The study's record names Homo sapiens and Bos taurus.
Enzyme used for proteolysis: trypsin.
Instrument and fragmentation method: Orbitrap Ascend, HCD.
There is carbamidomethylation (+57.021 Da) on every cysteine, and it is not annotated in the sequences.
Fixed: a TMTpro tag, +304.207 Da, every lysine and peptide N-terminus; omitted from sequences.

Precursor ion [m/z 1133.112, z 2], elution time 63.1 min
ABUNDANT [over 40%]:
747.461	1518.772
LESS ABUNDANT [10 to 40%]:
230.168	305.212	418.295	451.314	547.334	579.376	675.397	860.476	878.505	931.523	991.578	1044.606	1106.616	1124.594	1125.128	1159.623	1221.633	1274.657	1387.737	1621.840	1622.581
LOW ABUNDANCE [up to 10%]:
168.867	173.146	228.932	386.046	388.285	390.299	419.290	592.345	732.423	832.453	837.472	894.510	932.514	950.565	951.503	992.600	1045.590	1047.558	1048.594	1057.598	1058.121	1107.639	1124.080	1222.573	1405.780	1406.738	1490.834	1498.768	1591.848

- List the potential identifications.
  LEQGQAIDDLMPAQK
How sure: very high, 99%
Other candidates: none found

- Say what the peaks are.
  * 305.212 = whole tag
* 390.299 = a1
* 418.295 = b1
* 451.314 = y1
* 547.334 = b2
* 579.376 = y2
* 675.397 = b3
* 732.423 = b4
* 747.461 = y4
* 860.476 = b5
* 878.505 = y5
* 931.523 = b6
* 991.578 = y6
* 1044.606 = b7
* 1106.616 = y7
* 1124.594 = precursor-NH3++
* 1159.623 = b8
* 1221.633 = y8
* 1274.657 = b9
* 1387.737 = b10
* 1405.780 = y10
* 1518.772 = b11